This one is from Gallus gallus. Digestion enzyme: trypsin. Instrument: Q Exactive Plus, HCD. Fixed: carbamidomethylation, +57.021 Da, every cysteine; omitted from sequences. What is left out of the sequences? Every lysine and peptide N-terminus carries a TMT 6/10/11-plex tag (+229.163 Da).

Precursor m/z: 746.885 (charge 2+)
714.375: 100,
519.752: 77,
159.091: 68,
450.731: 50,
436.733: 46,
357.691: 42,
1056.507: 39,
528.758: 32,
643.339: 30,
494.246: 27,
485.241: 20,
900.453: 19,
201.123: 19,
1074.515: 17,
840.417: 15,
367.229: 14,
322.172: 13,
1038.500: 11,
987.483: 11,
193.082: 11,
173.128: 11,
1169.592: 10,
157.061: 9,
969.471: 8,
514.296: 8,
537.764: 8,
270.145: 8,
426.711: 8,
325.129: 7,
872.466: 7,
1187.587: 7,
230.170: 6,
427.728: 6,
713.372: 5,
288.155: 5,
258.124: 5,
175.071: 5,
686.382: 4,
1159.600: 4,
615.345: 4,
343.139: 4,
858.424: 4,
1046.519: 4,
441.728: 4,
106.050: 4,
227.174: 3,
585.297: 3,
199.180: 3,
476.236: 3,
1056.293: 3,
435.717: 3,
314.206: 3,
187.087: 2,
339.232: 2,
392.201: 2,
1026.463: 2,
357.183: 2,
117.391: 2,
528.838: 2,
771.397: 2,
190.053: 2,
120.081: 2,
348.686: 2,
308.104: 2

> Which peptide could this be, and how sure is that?
HFEAWSSLLSS - secure, 99%

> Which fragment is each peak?
- b4+, 714.375
- immonium W, 159.091
- b5++, 450.731
- b7-H2O+, 1056.507
- b7-H2O++, 528.758
- b3+, 643.339
- b6++, 494.246
- b6-H2O++, 485.241
- b5+, 900.453
- internal SL, 201.123
- b7+, 1074.515
- b1+, 367.229
- b6+, 987.483
- y2+, 193.082
- internal SL-CO, 173.128
- b8-H2O+, 1169.592
- b6-H2O+, 969.471
- b2+, 514.296
- b7++, 537.764
- intact tag, 230.170
- y3-H2O+, 288.155
- internal AW, 258.124
- y2-H2O+, 175.071
- a4+, 686.382
- a3+, 615.345
- a7+, 1046.519
- b5-H2O++, 441.728
- y1+, 106.050
- internal LL, 227.174
- b8-H2O++, 585.297
- internal LL-CO, 199.180
- internal SLL, 314.206
- a1+, 339.232
- immonium F, 120.081

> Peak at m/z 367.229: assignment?
The ion b1+ gives the peak at m/z 367.229; it corresponds to the first residue (H), charge 1+.

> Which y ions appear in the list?
y1 and y2.

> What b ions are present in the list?
b1, b2, b3, b4, b5, b6 and b7.

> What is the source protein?
Cytochrome c oxidase subunit 2 (MT-CO2, P18944), residues 217 to 227 (not unique: other genes encoding it, 1).